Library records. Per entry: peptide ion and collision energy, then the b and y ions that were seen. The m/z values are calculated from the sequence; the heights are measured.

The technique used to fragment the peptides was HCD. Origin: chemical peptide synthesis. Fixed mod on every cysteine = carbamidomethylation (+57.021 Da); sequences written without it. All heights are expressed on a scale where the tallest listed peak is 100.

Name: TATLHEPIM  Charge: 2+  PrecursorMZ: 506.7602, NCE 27
150.058	100	y1
173.092	42	b2
263.142	7	y2
274.140	4	b3
327.166	5	b6^2
360.195	8	y3
375.693	26	b7^2
387.224	3	b4
420.718	2	y7^2
432.235	5	b8^2
456.236	1	y8^2
489.238	4	y4
524.283	11	b5
626.297	7	y5
653.325	42	b6
739.381	4	y6
750.378	36	b7
840.428	28	y7
863.462	56	b8
911.466	4	y8

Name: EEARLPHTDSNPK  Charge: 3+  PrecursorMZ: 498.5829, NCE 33
147.113	49	y1
244.166	100	y2
259.092	13	b2
300.161	9	b5^2
348.687	10	b6^2
358.208	6	y3
399.691	9	y7^2
417.217	27	b7^2
445.241	24	y4
448.217	19	y8^2
467.741	19	b8^2
486.231	19	b4
525.254	35	b9^2
560.267	51	y5
568.770	28	b10^2
582.810	4	y10^2
599.315	54	b5
618.328	33	y11^2
625.792	64	b11^2
661.315	70	y6
682.849	16	y12^2
696.367	15	b6
798.374	14	y7
833.426	17	b7
895.427	6	y8

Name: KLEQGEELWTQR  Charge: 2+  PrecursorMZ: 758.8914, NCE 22
175.119	33	y1
242.186	50	b2
303.178	19	y2
371.229	68	b3
404.225	74	y3
499.287	22	b4
556.309	11	b5
573.781	11	y9^2
590.305	70	y4
638.302	17	y10^2
685.352	33	b6
694.844	66	y11^2
703.389	61	y5
814.394	33	b7
832.431	52	y6
927.478	37	b8
961.474	21	y7
1018.495	92	y8
1113.557	34	b9
1146.554	80	y9
1214.605	10	b10
1275.596	100	y10
1342.664	15	b11
1388.680	64	y11

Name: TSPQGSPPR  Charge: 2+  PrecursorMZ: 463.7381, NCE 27
175.119	2	y1
189.087	5	b2
321.172	2	y6^2
369.224	7	y3
369.698	100	y7^2
413.214	3	y8^2
456.257	3	y4
513.278	27	y5
641.337	8	y6
738.389	14	y7

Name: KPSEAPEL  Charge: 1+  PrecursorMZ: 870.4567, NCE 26
226.155	8	b2
358.197	20	y3
442.230	12	b4
513.267	100	b5
610.320	4	b6
645.309	5	y6
739.362	14	b7
742.362	17	y7

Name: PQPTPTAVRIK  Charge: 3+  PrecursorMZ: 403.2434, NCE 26
147.113	5	y1
226.119	73	b2
258.187	4	y4^2
293.705	7	y5^2
392.756	100	y7^2
416.298	9	y3
424.219	35	b4
443.279	11	y8^2
491.806	42	y9^2
515.366	26	y4
586.404	54	y5
622.320	2	b6
687.451	33	y6
693.357	2	b7
784.504	73	y7
885.552	5	y8

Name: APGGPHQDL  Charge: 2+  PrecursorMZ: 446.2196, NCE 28
132.102	3	y1
169.097	8	b2
226.119	1	b3
247.129	3	y2
259.130	1	b6^2
283.140	1	b4
305.153	1	y5^2
323.159	1	b7^2
333.664	1	y6^2
362.175	1	y7^2
375.187	4	y3
380.193	1	b5
380.672	4	b8^2
410.701	100	y8^2
512.246	2	y4
517.252	3	b6
609.299	4	y5
645.310	1	b7
666.321	4	y6
723.342	33	y7
760.337	2	b8
820.395	8	y8

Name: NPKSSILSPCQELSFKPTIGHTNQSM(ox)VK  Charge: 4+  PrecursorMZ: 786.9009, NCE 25
147.113	18	y1
212.103	10	b2
340.198	13	b3
427.230	13	b4
462.761	8	b9^2
480.732	8	y8^2
601.986	7	y16^3
627.346	16	b6
664.835	29	y12^2
671.327	15	b12^2
722.350	17	y6
728.882	13	y13^2
740.430	25	b7
771.385	31	b14^2
773.380	100	y20^3
802.391	53	y21^3
823.398	22	y7
827.462	54	b8
840.086	10	y22^3
845.933	36	y15^2
846.432	43	b23^3
902.475	22	y16^2
960.457	15	y8
966.996	11	y17^2
1017.478	20	y9
1031.025	13	y18^2
1159.567	23	y20^2
1203.083	11	y21^2
1328.663	16	y12

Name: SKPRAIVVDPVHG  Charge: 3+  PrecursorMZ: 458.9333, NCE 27
157.097	2	b3^2
213.098	32	y2
216.134	12	b2
312.161	6	y6^2
312.167	6	y3
327.208	6	b6^2
376.742	6	b7^2
409.219	21	y4
426.277	4	b8^2
483.790	11	b9^2
524.246	10	y5
532.317	9	b10^2
580.333	100	y11^2
581.851	5	b11^2
623.315	9	y6
653.409	6	b6

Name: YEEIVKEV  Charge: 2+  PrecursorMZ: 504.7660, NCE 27
118.086	9	y1
237.650	1	y4^2
247.129	4	y2
293.113	99	b2
294.192	1	y5^2
358.713	1	y6^2
375.224	52	y3
381.705	1	b6^2
422.156	39	b3
423.234	1	y7^2
446.227	8	b7^2
474.292	39	y4
535.240	13	b4
587.376	26	y5
634.308	7	b5
716.419	100	y6
762.403	2	b6
845.461	30	y7
891.446	11	b7

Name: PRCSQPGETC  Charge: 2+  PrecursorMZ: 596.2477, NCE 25
179.048	37	y1
254.161	4	b2
280.096	51	y2
363.671	2	b6^2
392.182	2	b7^2
409.139	2	y3
414.192	1	b3
456.703	19	b8^2
466.160	2	y4
501.224	5	b4
507.227	33	b9^2
563.213	83	y5
629.282	100	b5
691.272	2	y6
726.335	3	b6
783.357	7	b7
912.399	48	b8
938.334	1	y8
1013.447	20	b9
1094.435	1	y9

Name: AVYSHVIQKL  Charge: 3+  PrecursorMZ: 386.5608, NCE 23
132.102	2	y1
171.113	13	b2
260.197	7	y2
300.708	1	y5^2
369.237	21	y6^2
388.255	3	y3
412.753	13	y7^2
494.285	100	y8^2
501.340	6	y4
543.819	15	y9^2
558.267	1	b5
600.408	6	y5
657.336	1	b6
737.467	4	y6
824.499	3	y7
987.562	1	y8